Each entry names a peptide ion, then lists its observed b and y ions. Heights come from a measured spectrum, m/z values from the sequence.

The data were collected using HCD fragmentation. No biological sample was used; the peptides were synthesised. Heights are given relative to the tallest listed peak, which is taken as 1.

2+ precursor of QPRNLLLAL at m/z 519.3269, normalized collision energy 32
[132.102, 0.44](y1) [203.139, 0.62](y2) [305.177, 0.19](b5(2+)) [316.223, 0.04](y3) [361.719, 0.20](b6(2+)) [418.261, 0.09](b7(2+))
[453.780, 0.06](b8(2+)) [496.263, 0.03](b4) [609.347, 0.35](b5) [722.431, 1.00](b6) [812.535, 0.02](y7) [835.515, 0.75](b7)
[906.552, 0.27](b8) [909.588, 0.03](y8)

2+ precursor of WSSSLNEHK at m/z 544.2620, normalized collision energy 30
[147.113, 0.10](y1) [274.119, 0.27](b2) [284.172, 0.25](y2) [364.190, 0.03](y6(2+)) [407.706, 0.07](y7(2+)) [413.214, 0.05](y3)
[451.222, 0.09](y8(2+)) [527.257, 0.25](y4) [640.341, 0.15](y5) [727.373, 0.28](y6) [814.405, 1.00](y7) [901.437, 0.93](y8)
[941.411, 0.04](b8)

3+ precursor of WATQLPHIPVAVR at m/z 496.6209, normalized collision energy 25
[175.119, 0.03](y1) [258.124, 0.20](b2) [271.176, 0.16](y5(2+)) [327.719, 0.03](y6(2+)) [345.224, 0.02](y3) [359.171, 0.03](b3)
[396.248, 0.05](y7(2+)) [417.716, 0.11](b7(2+)) [444.774, 0.28](y8(2+)) [474.259, 0.05](b8(2+)) [501.316, 0.11](y9(2+)) [541.346, 1.00](y5)
[565.346, 0.09](y10(2+)) [615.870, 0.92](y11(2+)) [651.388, 0.78](y12(2+)) [654.430, 0.09](y6) [791.489, 0.03](y7) [834.426, 0.03](b7)
[888.541, 0.22](y8) [1001.625, 0.02](y9)

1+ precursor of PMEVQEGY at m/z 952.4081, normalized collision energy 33
[182.081, 0.07](y1) [229.101, 0.34](b2) [239.103, 0.09](y2) [358.143, 1.00](b3) [368.145, 0.03](y3) [457.212, 0.32](b4)
[496.204, 0.04](y4) [585.270, 0.12](b5) [595.272, 0.01](y5) [714.313, 0.07](b6) [771.334, 0.02](b7)

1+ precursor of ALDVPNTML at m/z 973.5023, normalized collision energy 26
[300.155, 0.11](b3) [364.190, 0.01](y3) [399.224, 0.04](b4) [496.277, 0.02](b5) [575.286, 1.00](y5) [610.320, 0.02](b6)
[674.354, 0.03](y6) [711.367, 0.04](b7) [842.408, 0.10](b8)

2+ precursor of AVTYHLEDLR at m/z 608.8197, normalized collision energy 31
[171.113, 0.19](b2) [175.119, 0.11](y1) [272.160, 0.13](b3) [288.203, 1.00](y2) [391.711, 0.33](y6(2+)) [403.230, 0.05](y3)
[473.243, 0.14](y7(2+)) [523.767, 0.31](y8(2+)) [532.273, 0.14](y4) [572.283, 0.10](b5) [573.301, 0.08](y9(2+)) [645.357, 0.33](y5)
[685.367, 0.06](b6) [782.416, 0.42](y6) [814.409, 0.03](b7) [929.436, 0.25](b8) [945.479, 0.17](y7) [1042.520, 0.01](b9)
[1046.526, 0.29](y8)

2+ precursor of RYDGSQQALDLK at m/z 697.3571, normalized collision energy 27
[147.113, 0.25](y1) [260.197, 1.00](y2) [375.224, 0.25](y3) [435.199, 0.25](b3) [453.707, 0.25](b8(2+)) [906.406, 0.12](b8)
[1019.490, 0.12](b9) [1134.517, 0.75](b10) [1247.601, 0.12](b11)

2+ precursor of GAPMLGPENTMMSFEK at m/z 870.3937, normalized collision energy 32
[147.113, 0.06](y1) [226.119, 0.28](b3) [276.155, 0.07](y2) [357.159, 0.19](b4) [423.224, 0.06](y3) [470.243, 0.12](b5)
[510.256, 0.19](y4) [527.265, 0.04](b6) [607.265, 0.14](y10(2+)) [635.776, 0.05](y11(2+)) [641.296, 0.18](y5) [692.318, 0.04](y12(2+))
[772.337, 0.12](y6) [806.364, 0.23](y14(2+)) [873.384, 0.11](y7) [987.427, 0.14](y8) [1116.470, 0.06](y9) [1213.523, 0.49](y10)
[1270.544, 1.00](y11) [1383.628, 0.33](y12) [1514.669, 0.08](y13) [1611.722, 0.01](y14)